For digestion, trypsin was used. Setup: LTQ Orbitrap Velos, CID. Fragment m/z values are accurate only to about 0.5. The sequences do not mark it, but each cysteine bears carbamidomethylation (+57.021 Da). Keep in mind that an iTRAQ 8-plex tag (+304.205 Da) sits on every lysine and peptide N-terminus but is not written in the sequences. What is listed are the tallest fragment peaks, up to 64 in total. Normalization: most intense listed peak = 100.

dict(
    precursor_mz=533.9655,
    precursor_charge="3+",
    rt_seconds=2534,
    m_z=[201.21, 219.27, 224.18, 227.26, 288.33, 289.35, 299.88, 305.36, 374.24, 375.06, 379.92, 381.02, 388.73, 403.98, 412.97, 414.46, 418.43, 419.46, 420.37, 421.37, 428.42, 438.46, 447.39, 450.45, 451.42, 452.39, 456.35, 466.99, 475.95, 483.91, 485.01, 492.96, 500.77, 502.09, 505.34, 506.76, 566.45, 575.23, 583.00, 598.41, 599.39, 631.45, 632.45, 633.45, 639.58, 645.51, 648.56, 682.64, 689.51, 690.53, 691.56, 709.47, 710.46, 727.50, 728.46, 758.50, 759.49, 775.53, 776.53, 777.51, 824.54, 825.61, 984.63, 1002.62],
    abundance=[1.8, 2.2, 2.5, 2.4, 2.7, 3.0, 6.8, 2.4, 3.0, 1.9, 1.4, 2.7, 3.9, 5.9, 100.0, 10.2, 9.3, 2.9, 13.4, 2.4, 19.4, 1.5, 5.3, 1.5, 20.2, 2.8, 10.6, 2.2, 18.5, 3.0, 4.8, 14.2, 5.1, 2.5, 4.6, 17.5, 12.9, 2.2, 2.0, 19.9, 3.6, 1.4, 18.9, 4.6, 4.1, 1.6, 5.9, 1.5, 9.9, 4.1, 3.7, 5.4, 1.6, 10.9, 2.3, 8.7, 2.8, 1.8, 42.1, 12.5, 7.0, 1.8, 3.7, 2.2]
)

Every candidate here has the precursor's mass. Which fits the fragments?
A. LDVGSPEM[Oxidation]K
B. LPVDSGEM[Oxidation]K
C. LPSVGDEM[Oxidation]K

A, namely LDVGSPEM[Oxidation]K.

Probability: 0.99
Peak identities:
  451.42 y(1)+
  598.41 y(2)+
  299.88 y(2)++
  727.50 y(3)+
  824.54 y(4)+
  412.97 y(4)++
  456.35 y(5)++
  485.01 y(6)++
  418.43 b(1)+
  632.45 b(3)+
  689.51 b(4)+
  776.53 b(5)+
  1002.62 b(7)+
  709.47 y(3)-H2O+
  475.95 y(6)-H2O++
  758.50 b(5)-H2O+
  428.42 b(6)-H2O++
  984.63 b(7)-H2O+
  492.96 b(7)-H2O++
  566.45 b(8)-H2O++
  505.34 a(2)+
  419.46 b(1)+ isotope
  452.39 y(1)+ isotope
  599.39 y(2)+ isotope
  633.45 b(3)+ isotope
  690.53 b(4)+ isotope
  710.46 y(3)-H2O+ isotope
  728.46 y(3)+ isotope
  759.49 b(5)-H2O+ isotope
  777.51 b(5)+ isotope
  825.61 y(4)+ isotope